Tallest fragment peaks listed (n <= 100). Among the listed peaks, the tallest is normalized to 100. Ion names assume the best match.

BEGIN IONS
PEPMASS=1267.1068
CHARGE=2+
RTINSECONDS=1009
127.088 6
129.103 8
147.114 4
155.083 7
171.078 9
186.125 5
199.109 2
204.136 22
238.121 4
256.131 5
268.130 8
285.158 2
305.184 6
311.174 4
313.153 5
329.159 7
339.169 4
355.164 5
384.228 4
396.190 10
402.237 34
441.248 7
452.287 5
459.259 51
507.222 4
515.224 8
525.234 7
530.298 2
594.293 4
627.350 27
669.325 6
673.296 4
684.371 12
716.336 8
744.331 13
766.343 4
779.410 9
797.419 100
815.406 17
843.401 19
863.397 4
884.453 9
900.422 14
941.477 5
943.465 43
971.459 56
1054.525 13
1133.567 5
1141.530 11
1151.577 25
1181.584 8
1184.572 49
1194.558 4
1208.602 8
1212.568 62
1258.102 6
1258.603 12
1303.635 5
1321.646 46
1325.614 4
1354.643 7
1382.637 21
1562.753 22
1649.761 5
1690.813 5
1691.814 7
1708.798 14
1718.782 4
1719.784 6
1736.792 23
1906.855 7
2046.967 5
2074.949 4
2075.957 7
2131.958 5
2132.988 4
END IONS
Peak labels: 147.114 [y1], 204.136 [y2], 305.184 [y3], 402.237 [y4], 459.259 [y5], 530.298 [y6], 627.350 [y7], 684.371 [y8], 797.419 [y9], 884.453 [y10], 941.477 [y11], 1054.525 [y12], 1151.577 [y13], 1208.602 [y14], 1321.646 [y15], 1562.753 [y18], 1690.813 [y20], 329.159 [b3], 515.224 [b5], 673.296 [b7], 744.331 [b8], 843.401 [b9], 900.422 [b10], 971.459 [b11], 1141.530 [b13], 1212.568 [b14], 1325.614 [b15], 1382.637 [b16], 1649.761 [b19], 1736.792 [b20], 1906.855 [b22], 2074.949 [b24], 129.103 [y1-H2O], 186.125 [y2-H2O], 384.228 [y4-H2O], 441.248 [y5-H2O], 779.410 [y9-H2O], 1133.567 [y13-H2O], 1303.635 [y15-H2O], 1194.558 [b14-H2O], 1718.782 [b20-H2O], 716.336 [a8], 815.406 [a9], 943.465 [a11], 1184.572 [a14], 1354.643 [a16], 1708.798 [a20], 2046.967 [a24], 1258.102 [precursor-H2O++], 1258.603 [precursor-NH3++], 127.088 [internal-GP-CO], 155.083 [internal-GP], 171.078 [internal-P[Oxidation]G], 199.109 [internal-PT], 238.121 [internal-GPT-H2O], 256.131 [internal-GPT], 268.130 [internal-P[Oxidation]GP], 285.158 [internal-GAVG], 313.153 [internal-AP[Oxidation]GA], 339.169 [internal-AP[Oxidation]GP], 355.164 [internal-P[Oxidation]GAP[Oxidation]], 396.190 [internal-P[Oxidation]GPAG], 525.234 [internal-P[Oxidation]GPP[Oxidation]GS], 1691.814 [y20 M+1], 1719.784 [b20-H2O M+1], 2075.957 [b24 M+1]
Assignment: GDRGETGAVGAP[Oxidation]GAP[Oxidation]GPP[Oxidation]GSP[Oxidation]GPAGPTGK
Confidence: likely
Observed mass: 2532.199 Da

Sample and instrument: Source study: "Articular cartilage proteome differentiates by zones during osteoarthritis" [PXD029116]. The sample was obtained from Homo sapiens. Sample conditions: material: articular cartilage; extract: middle zone. The peptides result from digestion with trypsin. Instrument for these spectra: Q Exactive.